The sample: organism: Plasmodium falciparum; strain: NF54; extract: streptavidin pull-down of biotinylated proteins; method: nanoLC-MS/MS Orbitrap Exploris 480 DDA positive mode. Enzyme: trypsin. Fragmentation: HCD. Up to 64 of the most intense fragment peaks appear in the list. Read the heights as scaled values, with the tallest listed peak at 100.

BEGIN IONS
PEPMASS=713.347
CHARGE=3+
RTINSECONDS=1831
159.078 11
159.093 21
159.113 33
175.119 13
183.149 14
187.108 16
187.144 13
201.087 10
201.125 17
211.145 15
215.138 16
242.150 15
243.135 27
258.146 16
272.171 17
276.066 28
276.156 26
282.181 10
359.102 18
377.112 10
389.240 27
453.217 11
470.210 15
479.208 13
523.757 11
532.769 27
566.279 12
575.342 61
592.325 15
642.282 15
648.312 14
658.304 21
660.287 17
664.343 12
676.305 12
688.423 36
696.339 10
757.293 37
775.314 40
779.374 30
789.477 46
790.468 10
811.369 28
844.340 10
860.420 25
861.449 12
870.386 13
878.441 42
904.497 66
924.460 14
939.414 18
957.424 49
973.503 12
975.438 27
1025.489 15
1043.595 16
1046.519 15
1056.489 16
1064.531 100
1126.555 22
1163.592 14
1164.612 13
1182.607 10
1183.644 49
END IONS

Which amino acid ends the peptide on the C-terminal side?
Lysine, written K.

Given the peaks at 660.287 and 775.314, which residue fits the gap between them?
They sit 115.027 apart, and that matches aspartate (D) (residue mass 115.027).

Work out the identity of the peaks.
159.11	int. SV-CO
187.11	int. SV
187.14	int. TI-CO
201.13	int. IS
215.14	int. TI
243.14	int. IE
258.15	y2-H2O
276.07	int. C(cam)D
276.16	y2
359.10	int. C(cam)DT-H2O
377.11	int. C(cam)DT
389.24	y3
479.21	b9-H2O^2+
523.76	y9-H2O^2+
532.77	y9^2+
575.34	y5
642.28	b6-H2O
660.29	b6
688.42	y6
757.29	b7-H2O
775.31	b7
789.48	y7
870.39	b8-H2O
904.50	y8
957.42	b9-H2O
975.44	b9
1046.52	y9-H2O
1056.49	b10-H2O
1064.53	y9
1163.59	y10

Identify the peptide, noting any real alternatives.
1) ETDKADDISVC(cam)DTISVIEK - 0.99